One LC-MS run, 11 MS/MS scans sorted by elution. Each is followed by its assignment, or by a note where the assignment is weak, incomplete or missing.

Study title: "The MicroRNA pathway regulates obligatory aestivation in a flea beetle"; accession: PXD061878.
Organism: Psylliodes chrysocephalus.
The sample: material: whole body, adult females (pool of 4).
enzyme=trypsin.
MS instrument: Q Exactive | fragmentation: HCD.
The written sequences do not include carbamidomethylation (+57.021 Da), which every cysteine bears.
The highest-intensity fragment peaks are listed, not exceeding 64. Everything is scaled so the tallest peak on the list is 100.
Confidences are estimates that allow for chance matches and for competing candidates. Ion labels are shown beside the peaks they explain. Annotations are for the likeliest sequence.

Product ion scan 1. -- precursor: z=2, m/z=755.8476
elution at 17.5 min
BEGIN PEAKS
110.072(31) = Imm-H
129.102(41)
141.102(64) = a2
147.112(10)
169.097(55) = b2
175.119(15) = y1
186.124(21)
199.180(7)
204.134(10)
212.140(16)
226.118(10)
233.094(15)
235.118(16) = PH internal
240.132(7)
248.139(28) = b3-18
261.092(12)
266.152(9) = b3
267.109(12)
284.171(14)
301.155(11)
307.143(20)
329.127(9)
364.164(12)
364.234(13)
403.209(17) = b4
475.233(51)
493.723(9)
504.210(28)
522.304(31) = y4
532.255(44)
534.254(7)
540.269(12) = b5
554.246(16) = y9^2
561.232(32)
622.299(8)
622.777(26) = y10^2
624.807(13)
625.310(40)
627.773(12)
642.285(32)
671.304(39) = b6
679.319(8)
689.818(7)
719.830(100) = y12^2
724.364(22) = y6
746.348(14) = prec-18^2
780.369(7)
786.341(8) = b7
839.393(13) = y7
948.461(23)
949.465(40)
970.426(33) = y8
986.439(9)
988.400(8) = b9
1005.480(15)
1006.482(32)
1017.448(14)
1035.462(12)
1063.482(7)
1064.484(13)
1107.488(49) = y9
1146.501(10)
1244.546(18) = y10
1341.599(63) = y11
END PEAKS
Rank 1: APPHHMDSDYALR with an M+1 precursor, 0.99
Bonds covered: 9 of 12
From protein: PDZ domain-containing protein (PSYICH_LOCUS9258, A0A9P0GFR4)
Protein's organism: Psylliodes chrysocephalus
Neutral mass: 1509.681 Da (M+1 peak)

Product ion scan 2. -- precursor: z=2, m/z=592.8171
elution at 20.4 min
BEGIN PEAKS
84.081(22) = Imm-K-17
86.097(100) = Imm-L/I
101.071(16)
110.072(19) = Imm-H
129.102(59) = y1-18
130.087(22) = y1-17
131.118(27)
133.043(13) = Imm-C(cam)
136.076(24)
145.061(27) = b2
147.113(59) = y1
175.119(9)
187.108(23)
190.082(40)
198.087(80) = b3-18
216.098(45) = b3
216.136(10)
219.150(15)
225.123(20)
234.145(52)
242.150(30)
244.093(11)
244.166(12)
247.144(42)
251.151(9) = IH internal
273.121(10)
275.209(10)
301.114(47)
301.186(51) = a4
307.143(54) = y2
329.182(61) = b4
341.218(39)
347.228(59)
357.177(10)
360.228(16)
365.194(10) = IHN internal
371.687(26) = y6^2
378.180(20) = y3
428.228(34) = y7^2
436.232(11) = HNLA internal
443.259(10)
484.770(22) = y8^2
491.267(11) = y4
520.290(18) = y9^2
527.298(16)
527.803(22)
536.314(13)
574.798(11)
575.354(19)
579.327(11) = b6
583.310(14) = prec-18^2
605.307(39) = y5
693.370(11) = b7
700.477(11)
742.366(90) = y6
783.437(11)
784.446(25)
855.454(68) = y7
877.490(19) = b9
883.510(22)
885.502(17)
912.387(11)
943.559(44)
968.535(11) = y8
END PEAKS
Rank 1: GSAIIHNLACK with an M+1 precursor, 0.99
Bonds covered: 9 of 10
From protein: PPPDE domain-containing protein (PSYICH_LOCUS9879, A0A9P0GHG8)
Protein's organism: Psylliodes chrysocephalus
Neutral mass: 1183.620 Da (M+1 peak)

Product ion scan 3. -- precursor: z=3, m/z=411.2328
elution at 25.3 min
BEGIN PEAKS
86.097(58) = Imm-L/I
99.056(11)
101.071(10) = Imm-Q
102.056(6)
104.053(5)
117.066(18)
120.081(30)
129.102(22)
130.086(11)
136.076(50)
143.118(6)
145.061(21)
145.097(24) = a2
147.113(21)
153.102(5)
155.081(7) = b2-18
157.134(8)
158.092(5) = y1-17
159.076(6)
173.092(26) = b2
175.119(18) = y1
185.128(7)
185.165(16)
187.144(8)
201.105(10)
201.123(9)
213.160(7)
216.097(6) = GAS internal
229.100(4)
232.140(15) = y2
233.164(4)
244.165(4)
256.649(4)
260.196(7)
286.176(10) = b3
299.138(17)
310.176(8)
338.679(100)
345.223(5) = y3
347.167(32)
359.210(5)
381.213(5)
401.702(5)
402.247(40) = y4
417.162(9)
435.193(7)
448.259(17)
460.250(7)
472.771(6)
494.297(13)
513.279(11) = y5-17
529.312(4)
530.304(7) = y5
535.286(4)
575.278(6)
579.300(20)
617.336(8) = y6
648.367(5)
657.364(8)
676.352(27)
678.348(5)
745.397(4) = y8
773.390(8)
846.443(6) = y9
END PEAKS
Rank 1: TALVTGASQGIGR with an M+1 precursor, 0.99
Bonds covered: 10 of 12
From protein: Ketoreductase domain-containing protein (PSYICH_LOCUS8297, A0A9P0CQE6)
Protein's organism: Psylliodes chrysocephalus
Neutral mass: 1230.677 Da (M+1 peak)

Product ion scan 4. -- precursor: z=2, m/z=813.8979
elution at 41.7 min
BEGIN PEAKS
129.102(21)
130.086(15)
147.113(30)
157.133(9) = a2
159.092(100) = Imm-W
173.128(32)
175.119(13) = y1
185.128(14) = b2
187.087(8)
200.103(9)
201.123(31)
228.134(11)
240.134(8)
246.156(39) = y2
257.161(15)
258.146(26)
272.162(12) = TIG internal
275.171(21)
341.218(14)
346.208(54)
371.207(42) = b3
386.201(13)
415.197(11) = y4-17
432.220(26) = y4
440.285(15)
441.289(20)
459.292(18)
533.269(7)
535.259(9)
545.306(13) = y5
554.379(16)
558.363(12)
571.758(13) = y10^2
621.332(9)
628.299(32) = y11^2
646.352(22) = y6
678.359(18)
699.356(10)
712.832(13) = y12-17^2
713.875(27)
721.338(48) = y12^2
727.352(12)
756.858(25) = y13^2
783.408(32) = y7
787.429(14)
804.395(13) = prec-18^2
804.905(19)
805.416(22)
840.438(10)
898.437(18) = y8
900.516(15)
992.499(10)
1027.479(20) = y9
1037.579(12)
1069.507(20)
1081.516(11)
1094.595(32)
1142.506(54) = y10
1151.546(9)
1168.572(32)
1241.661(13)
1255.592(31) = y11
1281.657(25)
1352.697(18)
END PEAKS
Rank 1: LAWLDEDHTIGEAR with an M+1 precursor, 0.99
Bonds covered: 12 of 13
From protein: Aminopeptidase (PSYICH_LOCUS6241, A0A9P0CUU5)
Protein's organism: Psylliodes chrysocephalus
Neutral mass: 1625.781 Da (M+1 peak)

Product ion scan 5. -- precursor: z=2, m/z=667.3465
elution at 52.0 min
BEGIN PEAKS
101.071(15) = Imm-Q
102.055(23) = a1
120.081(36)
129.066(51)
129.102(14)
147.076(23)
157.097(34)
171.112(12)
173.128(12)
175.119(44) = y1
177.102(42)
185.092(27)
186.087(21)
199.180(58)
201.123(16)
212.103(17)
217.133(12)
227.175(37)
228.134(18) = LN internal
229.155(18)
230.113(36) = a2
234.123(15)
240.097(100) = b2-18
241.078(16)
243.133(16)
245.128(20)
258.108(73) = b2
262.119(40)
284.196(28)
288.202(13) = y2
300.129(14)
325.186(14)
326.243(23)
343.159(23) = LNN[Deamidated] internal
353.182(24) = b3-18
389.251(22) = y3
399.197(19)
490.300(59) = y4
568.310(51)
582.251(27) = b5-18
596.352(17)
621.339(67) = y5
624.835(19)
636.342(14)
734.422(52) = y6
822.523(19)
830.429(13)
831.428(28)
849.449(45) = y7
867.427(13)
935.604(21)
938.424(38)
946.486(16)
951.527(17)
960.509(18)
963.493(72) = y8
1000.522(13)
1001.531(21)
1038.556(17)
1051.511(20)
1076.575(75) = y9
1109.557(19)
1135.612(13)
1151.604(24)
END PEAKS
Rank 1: EQLNN[Deamidated]LMTTLR, 0.90
Bonds covered: 9 of 10
From protein: Myosin heavy chain, muscle (PSYICH_LOCUS1747, A0A9P0CBR1)
Protein's organism: Psylliodes chrysocephalus
Neutral mass: 1332.678 Da

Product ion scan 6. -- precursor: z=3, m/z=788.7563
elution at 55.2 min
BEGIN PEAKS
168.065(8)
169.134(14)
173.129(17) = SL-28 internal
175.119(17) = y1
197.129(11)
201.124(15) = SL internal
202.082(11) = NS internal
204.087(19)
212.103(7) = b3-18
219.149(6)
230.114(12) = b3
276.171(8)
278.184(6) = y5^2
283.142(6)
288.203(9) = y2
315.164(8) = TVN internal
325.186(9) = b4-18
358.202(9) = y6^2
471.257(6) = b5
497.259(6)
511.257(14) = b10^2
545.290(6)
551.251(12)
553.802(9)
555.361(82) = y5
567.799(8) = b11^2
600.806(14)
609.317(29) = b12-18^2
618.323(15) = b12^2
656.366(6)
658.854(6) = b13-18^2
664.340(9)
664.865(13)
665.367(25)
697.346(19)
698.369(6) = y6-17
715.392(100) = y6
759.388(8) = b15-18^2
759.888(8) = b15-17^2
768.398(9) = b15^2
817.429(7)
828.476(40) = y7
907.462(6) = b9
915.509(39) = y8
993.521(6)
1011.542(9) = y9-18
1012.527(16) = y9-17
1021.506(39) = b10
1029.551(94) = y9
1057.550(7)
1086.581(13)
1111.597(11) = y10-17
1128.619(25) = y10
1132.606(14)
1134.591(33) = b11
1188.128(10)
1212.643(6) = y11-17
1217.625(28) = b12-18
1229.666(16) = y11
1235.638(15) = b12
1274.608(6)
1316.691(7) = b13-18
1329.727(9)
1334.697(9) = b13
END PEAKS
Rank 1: AASLQLAHDNITVNSICPGLIR with an M+1 precursor, 0.99
Bonds covered: 13 of 21
From protein: Dehydrogenase/reductase SDR family member 4 (PSYICH_LOCUS5197, A0A9P0CM38)
Protein's organism: Psylliodes chrysocephalus
Neutral mass: 2363.247 Da (M+1 peak)

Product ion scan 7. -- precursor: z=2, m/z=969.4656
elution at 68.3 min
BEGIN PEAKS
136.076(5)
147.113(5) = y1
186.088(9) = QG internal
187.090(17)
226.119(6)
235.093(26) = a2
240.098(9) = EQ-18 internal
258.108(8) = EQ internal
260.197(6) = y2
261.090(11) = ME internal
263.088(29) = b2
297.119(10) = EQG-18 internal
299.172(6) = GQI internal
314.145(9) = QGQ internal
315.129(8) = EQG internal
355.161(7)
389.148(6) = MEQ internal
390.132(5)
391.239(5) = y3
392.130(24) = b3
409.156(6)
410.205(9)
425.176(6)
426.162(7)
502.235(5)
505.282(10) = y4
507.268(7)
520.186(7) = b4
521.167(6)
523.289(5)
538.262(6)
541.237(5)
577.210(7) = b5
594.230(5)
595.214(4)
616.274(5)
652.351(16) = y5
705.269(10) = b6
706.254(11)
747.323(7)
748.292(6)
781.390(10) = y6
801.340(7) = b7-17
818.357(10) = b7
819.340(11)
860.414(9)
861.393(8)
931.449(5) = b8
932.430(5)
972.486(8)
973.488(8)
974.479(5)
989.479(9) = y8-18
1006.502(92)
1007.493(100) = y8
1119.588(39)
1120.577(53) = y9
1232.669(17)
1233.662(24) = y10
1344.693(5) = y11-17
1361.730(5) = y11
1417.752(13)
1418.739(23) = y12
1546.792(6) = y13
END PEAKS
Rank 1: MMEQGQILPQ[Deamidated]EFNMLK, 0.60 or MMEQGQ[Deamidated]ILPQEFNMLK, 0.30
Localization is not certain.
From protein: Uncharacterized protein (PSYICH_LOCUS1754, A0A9P0CJC7)
Protein's organism: Psylliodes chrysocephalus
Neutral mass: 1936.917 Da

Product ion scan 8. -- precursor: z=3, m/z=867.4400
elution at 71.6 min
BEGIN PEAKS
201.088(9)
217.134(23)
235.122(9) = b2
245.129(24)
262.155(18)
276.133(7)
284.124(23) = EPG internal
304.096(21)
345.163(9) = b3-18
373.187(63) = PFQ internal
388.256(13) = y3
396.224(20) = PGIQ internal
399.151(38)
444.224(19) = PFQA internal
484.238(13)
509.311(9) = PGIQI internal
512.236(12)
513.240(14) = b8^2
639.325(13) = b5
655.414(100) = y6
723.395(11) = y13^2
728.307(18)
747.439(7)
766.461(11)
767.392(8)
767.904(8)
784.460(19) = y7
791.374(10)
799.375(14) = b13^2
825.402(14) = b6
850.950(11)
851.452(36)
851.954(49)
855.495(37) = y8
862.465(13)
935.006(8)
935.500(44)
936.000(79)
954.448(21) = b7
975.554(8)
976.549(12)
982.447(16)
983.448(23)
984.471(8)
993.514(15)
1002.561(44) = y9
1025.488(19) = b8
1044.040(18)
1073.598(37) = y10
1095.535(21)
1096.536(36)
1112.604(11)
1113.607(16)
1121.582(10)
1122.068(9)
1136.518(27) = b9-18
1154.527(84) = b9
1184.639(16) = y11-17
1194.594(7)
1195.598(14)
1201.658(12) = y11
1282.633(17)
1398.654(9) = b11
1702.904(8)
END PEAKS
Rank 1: HPQLYWEAEPFQAFAEPGIQIK with an M+1 precursor, 0.99
Bonds covered: 13 of 21
From protein: Cartilage oligomeric matrix protein (PSYICH_LOCUS14746, A0A9P0D3E7)
Protein's organism: Psylliodes chrysocephalus
Neutral mass: 2599.298 Da (M+1 peak)

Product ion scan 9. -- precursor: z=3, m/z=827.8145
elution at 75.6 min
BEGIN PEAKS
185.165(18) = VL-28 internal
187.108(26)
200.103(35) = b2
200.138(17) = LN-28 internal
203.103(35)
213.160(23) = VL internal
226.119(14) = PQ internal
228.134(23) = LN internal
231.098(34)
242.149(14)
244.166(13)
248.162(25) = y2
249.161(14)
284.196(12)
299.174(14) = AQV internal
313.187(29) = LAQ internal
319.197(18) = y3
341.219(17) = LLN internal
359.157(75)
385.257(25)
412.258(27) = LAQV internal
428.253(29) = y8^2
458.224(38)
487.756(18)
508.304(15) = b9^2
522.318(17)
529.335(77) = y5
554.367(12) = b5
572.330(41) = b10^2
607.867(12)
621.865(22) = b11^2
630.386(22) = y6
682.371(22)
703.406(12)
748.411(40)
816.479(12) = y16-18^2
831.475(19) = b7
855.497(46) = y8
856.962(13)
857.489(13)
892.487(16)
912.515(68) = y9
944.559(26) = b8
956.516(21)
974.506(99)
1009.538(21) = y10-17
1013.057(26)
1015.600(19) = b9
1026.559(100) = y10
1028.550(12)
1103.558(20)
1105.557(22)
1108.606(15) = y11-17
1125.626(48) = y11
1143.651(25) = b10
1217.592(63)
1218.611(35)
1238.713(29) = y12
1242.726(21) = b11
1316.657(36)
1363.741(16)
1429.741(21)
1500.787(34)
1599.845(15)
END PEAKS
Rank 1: AQKLLNYLAQVLVNGPQTPLATK with an M+1 precursor, 0.99
Bonds covered: 15 of 22
From protein: Pyruvate carboxylase (PSYICH_LOCUS11609, A0A9P0CYZ9)
Protein's organism: Psylliodes chrysocephalus
Neutral mass: 2480.422 Da (M+1 peak)

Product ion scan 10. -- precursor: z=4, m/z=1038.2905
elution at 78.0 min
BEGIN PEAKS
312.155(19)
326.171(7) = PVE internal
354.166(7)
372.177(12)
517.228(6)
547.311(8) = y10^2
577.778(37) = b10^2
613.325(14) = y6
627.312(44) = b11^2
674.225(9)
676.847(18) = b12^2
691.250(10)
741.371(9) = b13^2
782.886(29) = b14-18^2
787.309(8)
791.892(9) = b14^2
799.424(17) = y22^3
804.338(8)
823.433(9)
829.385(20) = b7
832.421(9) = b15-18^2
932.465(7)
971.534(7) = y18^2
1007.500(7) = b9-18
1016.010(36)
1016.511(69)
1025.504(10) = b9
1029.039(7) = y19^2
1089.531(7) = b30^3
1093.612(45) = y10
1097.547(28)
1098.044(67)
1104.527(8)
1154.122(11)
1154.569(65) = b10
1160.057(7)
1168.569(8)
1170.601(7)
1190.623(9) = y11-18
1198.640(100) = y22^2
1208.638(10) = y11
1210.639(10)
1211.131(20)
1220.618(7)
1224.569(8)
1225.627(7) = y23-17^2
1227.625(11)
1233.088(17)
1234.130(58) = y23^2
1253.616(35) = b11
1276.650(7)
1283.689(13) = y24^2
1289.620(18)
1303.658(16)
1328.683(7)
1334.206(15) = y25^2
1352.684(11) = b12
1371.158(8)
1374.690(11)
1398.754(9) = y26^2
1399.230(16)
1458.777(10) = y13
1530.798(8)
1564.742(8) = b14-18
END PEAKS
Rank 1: VSNIHDYPVEVVETVAPEIDAEVLAHIDPNLRPPGNTK with an M+2 precursor, 0.90
Bonds covered: 16 of 37
From protein: Uncharacterized protein (PSYICH_LOCUS12632, A0A9P0D0I9)
Protein's organism: Psylliodes chrysocephalus
Neutral mass: 4149.133 Da (M+2 peak)

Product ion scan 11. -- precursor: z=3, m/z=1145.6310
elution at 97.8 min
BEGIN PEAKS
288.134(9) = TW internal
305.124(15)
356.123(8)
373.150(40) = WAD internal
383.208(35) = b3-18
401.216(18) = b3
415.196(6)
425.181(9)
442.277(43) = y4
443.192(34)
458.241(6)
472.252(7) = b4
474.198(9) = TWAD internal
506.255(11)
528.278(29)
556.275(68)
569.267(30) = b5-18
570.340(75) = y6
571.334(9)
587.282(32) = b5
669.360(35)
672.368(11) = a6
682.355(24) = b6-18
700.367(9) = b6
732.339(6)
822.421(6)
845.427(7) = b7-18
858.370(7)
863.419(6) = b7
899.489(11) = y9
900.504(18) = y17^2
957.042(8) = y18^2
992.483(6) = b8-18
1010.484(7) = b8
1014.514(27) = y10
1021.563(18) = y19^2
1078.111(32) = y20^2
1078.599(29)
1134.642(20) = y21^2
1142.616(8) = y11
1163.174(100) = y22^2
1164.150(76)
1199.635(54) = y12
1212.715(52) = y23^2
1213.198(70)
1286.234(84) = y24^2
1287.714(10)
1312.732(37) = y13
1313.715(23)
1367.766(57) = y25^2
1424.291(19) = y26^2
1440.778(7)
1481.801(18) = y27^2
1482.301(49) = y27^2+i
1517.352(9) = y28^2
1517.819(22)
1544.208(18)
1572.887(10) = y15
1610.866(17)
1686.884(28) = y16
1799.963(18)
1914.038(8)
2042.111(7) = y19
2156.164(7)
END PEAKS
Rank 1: LTWADLYFVGLLEILNFILGKDLTDGAPGLR with an M+1 precursor, 0.99
Bonds covered: 21 of 30
From protein: glutathione transferase (PSYICH_LOCUS2008, A0A9P0G7A7)
Protein's organism: Psylliodes chrysocephalus
Neutral mass: 3433.871 Da (M+1 peak)